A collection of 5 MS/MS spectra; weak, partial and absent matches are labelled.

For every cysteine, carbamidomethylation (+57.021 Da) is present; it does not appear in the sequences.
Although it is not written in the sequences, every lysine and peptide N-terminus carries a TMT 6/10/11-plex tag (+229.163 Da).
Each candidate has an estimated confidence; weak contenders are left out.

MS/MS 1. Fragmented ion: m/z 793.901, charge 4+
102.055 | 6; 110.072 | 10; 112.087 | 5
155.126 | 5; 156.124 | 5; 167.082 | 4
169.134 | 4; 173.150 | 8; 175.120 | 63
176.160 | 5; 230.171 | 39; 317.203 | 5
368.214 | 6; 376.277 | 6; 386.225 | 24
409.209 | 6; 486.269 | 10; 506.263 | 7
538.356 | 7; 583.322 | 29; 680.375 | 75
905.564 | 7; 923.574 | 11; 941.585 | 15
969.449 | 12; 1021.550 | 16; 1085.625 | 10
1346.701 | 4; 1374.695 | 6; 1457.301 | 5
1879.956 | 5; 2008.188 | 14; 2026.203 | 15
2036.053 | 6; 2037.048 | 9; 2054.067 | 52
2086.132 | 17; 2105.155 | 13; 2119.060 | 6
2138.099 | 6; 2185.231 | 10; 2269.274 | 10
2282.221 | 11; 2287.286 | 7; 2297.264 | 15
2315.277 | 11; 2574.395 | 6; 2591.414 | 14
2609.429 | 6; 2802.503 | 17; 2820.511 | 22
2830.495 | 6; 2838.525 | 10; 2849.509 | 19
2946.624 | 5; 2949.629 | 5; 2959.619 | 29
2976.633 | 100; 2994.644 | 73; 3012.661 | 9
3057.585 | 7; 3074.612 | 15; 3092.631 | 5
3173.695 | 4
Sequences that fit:
  SS(+79.97)PKT(+79.97)PPRRPVPVADCEPPPVDR - 90%
What each peak is:
102.055 | 6 [immonium E]; 110.072 | 10 [unknown]; 112.087 | 5 [immonium R-NH3]
155.126 | 5 [unknown]; 156.124 | 5 [unknown]; 167.082 | 4 [unknown]
169.134 | 4 [unknown]; 173.150 | 8 [unknown]; 175.120 | 63 [y1]
176.160 | 5 [unknown]; 230.171 | 39 [intact tag]; 317.203 | 5 [b1]
368.214 | 6 [unknown]; 376.277 | 6 [unknown]; 386.225 | 24 [b2-H3PO4]
409.209 | 6 [internal PPVD]; 486.269 | 10 [y4]; 506.263 | 7 [internal PPPVD]
538.356 | 7 [unknown]; 583.322 | 29 [y5]; 680.375 | 75 [y6]
905.564 | 7 [unknown]; 923.574 | 11 [unknown]; 941.585 | 15 [unknown]
969.449 | 12 [y8]; 1021.550 | 16 [b5-H3PO4]; 1085.625 | 10 [unknown]
1346.701 | 4 [unknown]; 1374.695 | 6 [unknown]; 1457.301 | 5 [unknown]
1879.956 | 5 [unknown]; 2008.188 | 14 [unknown]; 2026.203 | 15 [unknown]
2036.053 | 6 [y18-H2O]; 2037.048 | 9 [y18-NH3]; 2054.067 | 52 [y18]
2086.132 | 17 [unknown]; 2105.155 | 13 [unknown]; 2119.060 | 6 [unknown]
2138.099 | 6 [unknown]; 2185.231 | 10 [unknown]; 2269.274 | 10 [unknown]
2282.221 | 11 [unknown]; 2287.286 | 7 [unknown]; 2297.264 | 15 [unknown]
2315.277 | 11 [unknown]; 2574.395 | 6 [unknown]; 2591.414 | 14 [y21-H3PO4]
2609.429 | 6 [unknown]; 2802.503 | 17 [unknown]; 2820.511 | 22 [unknown]
2830.495 | 6 [unknown]; 2838.525 | 10 [unknown]; 2849.509 | 19 [unknown]
2946.624 | 5 [unknown]; 2949.629 | 5 [unknown]; 2959.619 | 29 [unknown]
2976.633 | 100 [unknown]; 2994.644 | 73 [unknown]; 3012.661 | 9 [unknown]
3057.585 | 7 [unknown]; 3074.612 | 15 [unknown]; 3092.631 | 5 [unknown]
3173.695 | 4 [unknown]

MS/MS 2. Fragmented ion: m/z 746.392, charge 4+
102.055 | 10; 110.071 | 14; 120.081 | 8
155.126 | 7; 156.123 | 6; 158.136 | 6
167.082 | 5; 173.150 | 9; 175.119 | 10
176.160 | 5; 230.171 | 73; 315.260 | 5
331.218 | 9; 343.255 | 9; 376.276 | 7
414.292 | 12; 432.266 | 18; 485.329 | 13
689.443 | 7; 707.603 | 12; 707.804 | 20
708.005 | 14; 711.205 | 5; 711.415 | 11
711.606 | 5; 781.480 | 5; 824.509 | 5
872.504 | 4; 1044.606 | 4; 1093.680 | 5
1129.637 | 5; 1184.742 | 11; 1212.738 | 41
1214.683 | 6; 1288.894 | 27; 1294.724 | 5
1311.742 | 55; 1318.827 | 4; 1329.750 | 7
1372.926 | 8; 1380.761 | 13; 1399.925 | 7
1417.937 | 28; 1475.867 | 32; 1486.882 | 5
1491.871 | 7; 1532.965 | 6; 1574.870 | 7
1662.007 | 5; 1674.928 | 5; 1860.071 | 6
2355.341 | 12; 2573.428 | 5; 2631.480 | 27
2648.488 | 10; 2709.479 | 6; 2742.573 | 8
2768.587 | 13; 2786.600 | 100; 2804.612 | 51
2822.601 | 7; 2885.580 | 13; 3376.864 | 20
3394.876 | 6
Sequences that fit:
  TTPPTQKPPS(+79.97)PPMS(+79.97)GKGTLGR - 60%
  TTPPTQKPPS(+79.97)PPMSGKGT(+79.97)LGR - 25%
What each peak is (top candidate):
102.055 | 10 [unknown]; 110.071 | 14 [unknown]; 120.081 | 8 [unknown]
155.126 | 7 [unknown]; 156.123 | 6 [unknown]; 158.136 | 6 [unknown]
167.082 | 5 [unknown]; 173.150 | 9 [unknown]; 175.119 | 10 [y1]
176.160 | 5 [unknown]; 230.171 | 73 [intact tag]; 315.260 | 5 [unknown]
331.218 | 9 [b1]; 343.255 | 9 [unknown]; 376.276 | 7 [unknown]
414.292 | 12 [unknown]; 432.266 | 18 [b2]; 485.329 | 13 [unknown]
689.443 | 7 [unknown]; 707.603 | 12 [unknown]; 707.804 | 20 [unknown]
708.005 | 14 [unknown]; 711.205 | 5 [unknown]; 711.415 | 11 [unknown]
711.606 | 5 [unknown]; 781.480 | 5 [unknown]; 824.509 | 5 [unknown]
872.504 | 4 [unknown]; 1044.606 | 4 [unknown]; 1093.680 | 5 [unknown]
1129.637 | 5 [unknown]; 1184.742 | 11 [a7]; 1212.738 | 41 [b7]
1214.683 | 6 [y10-H3PO4]; 1288.894 | 27 [unknown]; 1294.724 | 5 [unknown]
1311.742 | 55 [y11-H3PO4]; 1318.827 | 4 [unknown]; 1329.750 | 7 [unknown]
1372.926 | 8 [unknown]; 1380.761 | 13 [unknown]; 1399.925 | 7 [unknown]
1417.937 | 28 [unknown]; 1475.867 | 32 [b10-H3PO4]; 1486.882 | 5 [unknown]
1491.871 | 7 [unknown]; 1532.965 | 6 [unknown]; 1574.870 | 7 [unknown]
1662.007 | 5 [unknown]; 1674.928 | 5 [unknown]; 1860.071 | 6 [unknown]
2355.341 | 12 [unknown]; 2573.428 | 5 [unknown]; 2631.480 | 27 [unknown]
2648.488 | 10 [unknown]; 2709.479 | 6 [unknown]; 2742.573 | 8 [unknown]
2768.587 | 13 [unknown]; 2786.600 | 100 [unknown]; 2804.612 | 51 [unknown]
2822.601 | 7 [unknown]; 2885.580 | 13 [unknown]; 3376.864 | 20 [unknown]
3394.876 | 6 [unknown]

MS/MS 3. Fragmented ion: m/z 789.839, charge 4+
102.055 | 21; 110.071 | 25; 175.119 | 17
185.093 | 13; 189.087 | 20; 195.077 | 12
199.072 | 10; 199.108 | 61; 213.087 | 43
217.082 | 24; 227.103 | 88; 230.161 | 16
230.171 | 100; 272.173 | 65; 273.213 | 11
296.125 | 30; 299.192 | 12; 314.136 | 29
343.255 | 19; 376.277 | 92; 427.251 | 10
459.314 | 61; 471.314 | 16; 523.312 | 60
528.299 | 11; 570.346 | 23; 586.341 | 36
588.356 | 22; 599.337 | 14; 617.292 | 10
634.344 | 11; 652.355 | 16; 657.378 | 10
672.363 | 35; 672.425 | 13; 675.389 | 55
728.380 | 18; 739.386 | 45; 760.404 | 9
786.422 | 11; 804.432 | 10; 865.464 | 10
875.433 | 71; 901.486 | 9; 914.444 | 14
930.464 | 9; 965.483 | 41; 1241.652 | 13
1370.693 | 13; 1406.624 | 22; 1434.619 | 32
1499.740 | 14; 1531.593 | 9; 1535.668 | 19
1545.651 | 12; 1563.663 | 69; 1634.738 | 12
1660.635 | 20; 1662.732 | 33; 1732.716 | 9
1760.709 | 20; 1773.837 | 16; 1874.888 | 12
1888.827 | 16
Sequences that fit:
  LQDSSDPDTGSEEEGSSRLS(+79.97)PPHS(+79.97)PR - 40%
  LQDSSDPDTGSEEEGSS(+79.97)RLSPPHS(+79.97)PR - 15%
  LQDSSDPDT(+79.97)GSEEEGSSRLSPPHS(+79.97)PR - 10%
  LQDSSDPDTGSEEEGS(+79.97)SRLSPPHS(+79.97)PR - 10%
What each peak is (top candidate):
102.055 | 21 [immonium E]; 110.071 | 25 [immonium H]; 175.119 | 17 [y1]
185.093 | 13 [unknown]; 189.087 | 20 [unknown]; 195.077 | 12 [unknown]
199.072 | 10 [unknown]; 199.108 | 61 [unknown]; 213.087 | 43 [unknown]
217.082 | 24 [unknown]; 227.103 | 88 [unknown]; 230.161 | 16 [unknown]
230.171 | 100 [intact tag]; 272.173 | 65 [y2]; 273.213 | 11 [unknown]
296.125 | 30 [unknown]; 299.192 | 12 [unknown]; 314.136 | 29 [unknown]
343.255 | 19 [b1]; 376.277 | 92 [unknown]; 427.251 | 10 [unknown]
459.314 | 61 [unknown]; 471.314 | 16 [b2]; 523.312 | 60 [unknown]
528.299 | 11 [unknown]; 570.346 | 23 [unknown]; 586.341 | 36 [b3]
588.356 | 22 [unknown]; 599.337 | 14 [unknown]; 617.292 | 10 [unknown]
634.344 | 11 [unknown]; 652.355 | 16 [unknown]; 657.378 | 10 [unknown]
672.363 | 35 [y6-H3PO4]; 672.425 | 13 [unknown]; 675.389 | 55 [unknown]
728.380 | 18 [unknown]; 739.386 | 45 [unknown]; 760.404 | 9 [b5]
786.422 | 11 [unknown]; 804.432 | 10 [unknown]; 865.464 | 10 [unknown]
875.433 | 71 [b6]; 901.486 | 9 [unknown]; 914.444 | 14 [unknown]
930.464 | 9 [unknown]; 965.483 | 41 [unknown]; 1241.652 | 13 [unknown]
1370.693 | 13 [unknown]; 1406.624 | 22 [unknown]; 1434.619 | 32 [unknown]
1499.740 | 14 [unknown]; 1531.593 | 9 [unknown]; 1535.668 | 19 [unknown]
1545.651 | 12 [unknown]; 1563.663 | 69 [unknown]; 1634.738 | 12 [unknown]
1660.635 | 20 [unknown]; 1662.732 | 33 [unknown]; 1732.716 | 9 [unknown]
1760.709 | 20 [unknown]; 1773.837 | 16 [unknown]; 1874.888 | 12 [unknown]
1888.827 | 16 [unknown]

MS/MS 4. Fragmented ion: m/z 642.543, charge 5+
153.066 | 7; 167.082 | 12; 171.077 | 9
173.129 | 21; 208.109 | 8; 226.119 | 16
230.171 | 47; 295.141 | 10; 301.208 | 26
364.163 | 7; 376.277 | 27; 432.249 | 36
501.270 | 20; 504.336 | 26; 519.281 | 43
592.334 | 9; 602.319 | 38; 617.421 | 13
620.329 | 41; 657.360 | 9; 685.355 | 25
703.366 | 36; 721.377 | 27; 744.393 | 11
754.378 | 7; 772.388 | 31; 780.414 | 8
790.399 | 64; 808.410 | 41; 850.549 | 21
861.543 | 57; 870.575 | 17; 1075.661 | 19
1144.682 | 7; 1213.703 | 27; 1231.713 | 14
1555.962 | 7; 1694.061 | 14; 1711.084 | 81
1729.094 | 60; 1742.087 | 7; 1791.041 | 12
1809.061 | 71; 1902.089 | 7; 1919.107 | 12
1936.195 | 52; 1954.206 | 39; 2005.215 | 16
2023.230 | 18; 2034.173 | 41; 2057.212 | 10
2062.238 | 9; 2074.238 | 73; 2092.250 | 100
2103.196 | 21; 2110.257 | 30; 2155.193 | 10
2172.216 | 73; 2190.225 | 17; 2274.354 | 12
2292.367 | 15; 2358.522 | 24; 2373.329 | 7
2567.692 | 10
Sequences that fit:
  AMSTTSISS(+79.97)PQPGKLRS(+79.97)PFLQK - 80%
  AMSTTSIS(+79.97)SPQPGKLRS(+79.97)PFLQK - 15%
What each peak is (top candidate):
153.066 | 7 [unknown]; 167.082 | 12 [unknown]; 171.077 | 9 [unknown]
173.129 | 21 [unknown]; 208.109 | 8 [unknown]; 226.119 | 16 [internal PQ]
230.171 | 47 [intact tag]; 295.141 | 10 [unknown]; 301.208 | 26 [b1]
364.163 | 7 [unknown]; 376.277 | 27 [y1]; 432.249 | 36 [b2]
501.270 | 20 [b3-H2O]; 504.336 | 26 [y2]; 519.281 | 43 [b3]
592.334 | 9 [a4]; 602.319 | 38 [b4-H2O]; 617.421 | 13 [y3]
620.329 | 41 [b4]; 657.360 | 9 [unknown]; 685.355 | 25 [unknown]
703.366 | 36 [b5-H2O]; 721.377 | 27 [b5]; 744.393 | 11 [unknown]
754.378 | 7 [unknown]; 772.388 | 31 [unknown]; 780.414 | 8 [a6]
790.399 | 64 [b6-H2O]; 808.410 | 41 [b6]; 850.549 | 21 [unknown]
861.543 | 57 [y5]; 870.575 | 17 [unknown]; 1075.661 | 19 [unknown]
1144.682 | 7 [unknown]; 1213.703 | 27 [unknown]; 1231.713 | 14 [unknown]
1555.962 | 7 [unknown]; 1694.061 | 14 [unknown]; 1711.084 | 81 [y11-H3PO4]
1729.094 | 60 [unknown]; 1742.087 | 7 [unknown]; 1791.041 | 12 [y11-H2O]
1809.061 | 71 [y11]; 1902.089 | 7 [unknown]; 1919.107 | 12 [y12-H2O]
1936.195 | 52 [y13-H3PO4]; 1954.206 | 39 [unknown]; 2005.215 | 16 [unknown]
2023.230 | 18 [unknown]; 2034.173 | 41 [y13]; 2057.212 | 10 [unknown]
2062.238 | 9 [unknown]; 2074.238 | 73 [unknown]; 2092.250 | 100 [unknown]
2103.196 | 21 [y14-H3PO4]; 2110.257 | 30 [unknown]; 2155.193 | 10 [unknown]
2172.216 | 73 [unknown]; 2190.225 | 17 [y15-H3PO4]; 2274.354 | 12 [unknown]
2292.367 | 15 [unknown]; 2358.522 | 24 [unknown]; 2373.329 | 7 [unknown]
2567.692 | 10 [unknown]

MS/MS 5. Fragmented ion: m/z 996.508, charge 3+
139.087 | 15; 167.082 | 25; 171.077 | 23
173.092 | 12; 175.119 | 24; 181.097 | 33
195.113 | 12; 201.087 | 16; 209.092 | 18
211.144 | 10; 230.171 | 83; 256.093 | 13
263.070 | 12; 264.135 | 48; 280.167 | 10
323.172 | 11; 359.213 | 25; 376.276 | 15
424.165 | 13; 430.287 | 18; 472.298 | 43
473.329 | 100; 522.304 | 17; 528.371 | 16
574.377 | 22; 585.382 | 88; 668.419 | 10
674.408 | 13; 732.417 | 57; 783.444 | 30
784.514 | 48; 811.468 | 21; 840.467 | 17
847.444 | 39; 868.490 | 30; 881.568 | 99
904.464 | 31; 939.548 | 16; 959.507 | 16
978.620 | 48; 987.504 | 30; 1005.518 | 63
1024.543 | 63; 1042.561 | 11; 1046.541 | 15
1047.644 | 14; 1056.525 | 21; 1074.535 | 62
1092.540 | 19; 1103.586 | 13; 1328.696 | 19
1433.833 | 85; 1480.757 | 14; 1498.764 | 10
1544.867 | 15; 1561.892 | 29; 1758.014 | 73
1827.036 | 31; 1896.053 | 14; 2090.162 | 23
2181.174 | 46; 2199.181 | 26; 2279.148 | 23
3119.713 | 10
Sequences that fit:
  LSPFHGSSPPQST(+79.97)PLS(+79.97)PPPLTPK - 50%
  LSPFHGSS(+79.97)PPQSTPLS(+79.97)PPPLTPK - 25%
  LSPFHGSSPPQS(+79.97)TPLS(+79.97)PPPLTPK - 15%
  LSPFHGS(+79.97)SPPQSTPLS(+79.97)PPPLTPK - 5%
What each peak is (top candidate):
139.087 | 15 [unknown]; 167.082 | 25 [unknown]; 171.077 | 23 [unknown]
173.092 | 12 [unknown]; 175.119 | 24 [unknown]; 181.097 | 33 [unknown]
195.113 | 12 [unknown]; 201.087 | 16 [unknown]; 209.092 | 18 [unknown]
211.144 | 10 [unknown]; 230.171 | 83 [intact tag]; 256.093 | 13 [unknown]
263.070 | 12 [unknown]; 264.135 | 48 [unknown]; 280.167 | 10 [unknown]
323.172 | 11 [internal PPQ]; 359.213 | 25 [unknown]; 376.276 | 15 [y1]
424.165 | 13 [unknown]; 430.287 | 18 [b2]; 472.298 | 43 [unknown]
473.329 | 100 [y2]; 522.304 | 17 [unknown]; 528.371 | 16 [unknown]
574.377 | 22 [y3]; 585.382 | 88 [unknown]; 668.419 | 10 [unknown]
674.408 | 13 [b4]; 732.417 | 57 [unknown]; 783.444 | 30 [unknown]
784.514 | 48 [y5]; 811.468 | 21 [b5]; 840.467 | 17 [unknown]
847.444 | 39 [unknown]; 868.490 | 30 [b6]; 881.568 | 99 [y6]
904.464 | 31 [unknown]; 939.548 | 16 [unknown]; 959.507 | 16 [unknown]
978.620 | 48 [y7]; 987.504 | 30 [unknown]; 1005.518 | 63 [unknown]
1024.543 | 63 [b8-H2O]; 1042.561 | 11 [b8]; 1046.541 | 15 [unknown]
1047.644 | 14 [y8-H3PO4]; 1056.525 | 21 [unknown]; 1074.535 | 62 [unknown]
1092.540 | 19 [unknown]; 1103.586 | 13 [unknown]; 1328.696 | 19 [unknown]
1433.833 | 85 [unknown]; 1480.757 | 14 [unknown]; 1498.764 | 10 [unknown]
1544.867 | 15 [unknown]; 1561.892 | 29 [unknown]; 1758.014 | 73 [unknown]
1827.036 | 31 [unknown]; 1896.053 | 14 [unknown]; 2090.162 | 23 [unknown]
2181.174 | 46 [unknown]; 2199.181 | 26 [unknown]; 2279.148 | 23 [unknown]
3119.713 | 10 [unknown]

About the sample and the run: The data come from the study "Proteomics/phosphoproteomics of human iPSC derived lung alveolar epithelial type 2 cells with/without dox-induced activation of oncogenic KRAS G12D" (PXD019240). Species of origin: Homo sapiens. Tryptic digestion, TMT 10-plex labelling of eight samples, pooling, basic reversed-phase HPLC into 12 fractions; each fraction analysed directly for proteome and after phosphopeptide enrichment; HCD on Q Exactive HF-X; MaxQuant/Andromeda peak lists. Protease for the digest: trypsin. The instrument was Q Exactive HF-X. Peaks come from MaxQuant's processed lists, in which most multiply charged fragments are given as 1+.